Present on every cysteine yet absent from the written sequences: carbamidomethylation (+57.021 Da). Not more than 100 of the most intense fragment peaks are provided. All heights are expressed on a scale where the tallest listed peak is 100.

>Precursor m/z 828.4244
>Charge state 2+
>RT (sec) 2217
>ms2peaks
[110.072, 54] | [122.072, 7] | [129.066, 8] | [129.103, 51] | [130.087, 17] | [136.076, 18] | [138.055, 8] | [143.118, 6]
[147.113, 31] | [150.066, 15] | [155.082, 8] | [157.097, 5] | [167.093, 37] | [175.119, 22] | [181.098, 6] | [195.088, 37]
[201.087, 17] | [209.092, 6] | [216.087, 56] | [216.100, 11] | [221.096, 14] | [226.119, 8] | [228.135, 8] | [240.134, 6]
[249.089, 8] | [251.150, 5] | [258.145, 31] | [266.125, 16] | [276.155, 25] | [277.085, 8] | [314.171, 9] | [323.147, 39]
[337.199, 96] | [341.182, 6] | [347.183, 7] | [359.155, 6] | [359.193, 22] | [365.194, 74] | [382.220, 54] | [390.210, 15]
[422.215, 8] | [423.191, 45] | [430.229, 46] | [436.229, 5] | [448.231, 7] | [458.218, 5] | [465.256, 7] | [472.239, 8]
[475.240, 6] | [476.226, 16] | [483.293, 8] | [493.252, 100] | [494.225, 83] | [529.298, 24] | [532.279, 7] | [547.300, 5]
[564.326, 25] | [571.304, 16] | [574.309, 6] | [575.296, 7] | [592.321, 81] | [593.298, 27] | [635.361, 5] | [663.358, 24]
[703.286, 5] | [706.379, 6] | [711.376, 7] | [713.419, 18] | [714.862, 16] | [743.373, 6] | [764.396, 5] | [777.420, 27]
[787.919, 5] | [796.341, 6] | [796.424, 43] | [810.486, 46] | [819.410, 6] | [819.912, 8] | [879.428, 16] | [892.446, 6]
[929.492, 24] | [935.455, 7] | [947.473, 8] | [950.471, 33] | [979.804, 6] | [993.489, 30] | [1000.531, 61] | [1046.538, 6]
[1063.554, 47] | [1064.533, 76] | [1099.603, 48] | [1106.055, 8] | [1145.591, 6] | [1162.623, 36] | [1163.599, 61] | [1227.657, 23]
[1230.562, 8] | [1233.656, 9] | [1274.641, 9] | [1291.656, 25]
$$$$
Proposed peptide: GLGHQVATDALVAM[+15.9949]EK [secure, 99%]
Mods: oxidation on M14
Elemental formula: C70H118N20O24S
Calculated mass: 1654.8349 Da
Intensity explained: 79%
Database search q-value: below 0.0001
Residues whose order the peaks leave open: G1-L2
Peak identities: 110.072 = H immonium, 129.103 = y1-H2O, 130.087 = y1-NH3, 143.118 = a2, 147.113 = y1, 167.093 = internal GH-CO, 195.088 = internal GH, 228.135 = b3, 249.089 = internal M[+15.9949]E-CO, 258.145 = y2-H2O, 266.125 = internal HQ, 276.155 = y2, 277.085 = internal M[+15.9949]E, 323.147 = internal GHQ, 337.199 = a4, 347.183 = b4-H2O, 359.155 = internal ATDA, 359.193 = y3-CH4SO, 365.194 = b4, 422.215 = internal GHQV, 423.191 = y3, 430.229 = y4-CH4SO, 436.229 = internal LGHQ, 465.256 = a5, 475.240 = b5-H2O, 476.226 = b5-NH3, 493.252 = b5, 494.225 = y4, 529.298 = y5-CH4SO, 532.279 = b11++, 564.326 = a6, 574.309 = b6-H2O, 575.296 = b6-NH3, 592.321 = b6, 593.298 = y5, 635.361 = a7, 663.358 = b7, 706.379 = y6, 711.376 = y14-CH4SO++, 713.419 = y7-CH4SO, 714.862 = y13++, 743.373 = y14++, 777.420 = y7, 796.424 = prec-CH4SO++, 819.912 = prec-NH3++, 879.428 = b9, 892.446 = y8, 929.492 = y9-CH4SO, 950.471 = b10, 993.489 = y9, 1000.531 = y10-CH4SO, 1063.554 = b11, 1064.533 = y10, 1099.603 = y11-CH4SO, 1145.591 = b12-NH3, 1162.623 = b12, 1163.599 = y11, 1227.657 = y12-CH4SO, 1233.656 = b13, 1274.641 = y12-NH3, 1291.656 = y12

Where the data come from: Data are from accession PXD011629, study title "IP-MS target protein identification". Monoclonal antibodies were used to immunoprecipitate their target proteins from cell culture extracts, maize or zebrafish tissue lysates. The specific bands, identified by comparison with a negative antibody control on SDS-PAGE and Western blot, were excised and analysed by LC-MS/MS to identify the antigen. Recorded for this sample: material: SDS-PAGE gel band of immunoprecipitate; treatment: immunoprecipitation with monoclonal antibody; extract: antibody pull-down, in-gel digest. Enzymatic digestion was performed using trypsin. Ion dissociation was performed by HCD.